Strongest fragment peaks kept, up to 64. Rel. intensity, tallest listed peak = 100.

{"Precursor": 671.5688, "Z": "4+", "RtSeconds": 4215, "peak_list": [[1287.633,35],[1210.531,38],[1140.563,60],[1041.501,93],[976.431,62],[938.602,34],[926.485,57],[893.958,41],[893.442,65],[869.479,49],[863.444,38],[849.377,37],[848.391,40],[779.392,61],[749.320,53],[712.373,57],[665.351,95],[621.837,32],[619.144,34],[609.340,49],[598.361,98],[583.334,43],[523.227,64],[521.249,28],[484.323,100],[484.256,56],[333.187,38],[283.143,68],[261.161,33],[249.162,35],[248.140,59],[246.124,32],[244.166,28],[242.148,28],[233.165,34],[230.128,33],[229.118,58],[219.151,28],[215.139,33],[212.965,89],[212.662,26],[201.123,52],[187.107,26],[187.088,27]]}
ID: VGHDNPEVQFSWFVDDVEVHTAR (99%)
Modifications: none | Elemental formula: C120H171N33O38 | Monoisotopic mass: 2682.2463 Da | Explained intensity: 32% | Bonds covered: 12 of 22 | Measured neutral mass: 2682.246 Da
Annotation: y4 484.256, y5 583.334, y6 712.373, y8 926.485, y9 1041.501, y9++ 521.249, y10 1140.563, y11 1287.633, b5 523.227, b7 749.320, b8 848.391, b9 976.431, b11 1210.531

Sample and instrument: Organism of origin: Bos taurus. Sample conditions: strain: German Holstein; material: kidney cortex and medulla; medium: total mixed ration, 15% crude protein. Protease: trypsin. Tandem mass spectra were obtained on Q Exactive HF.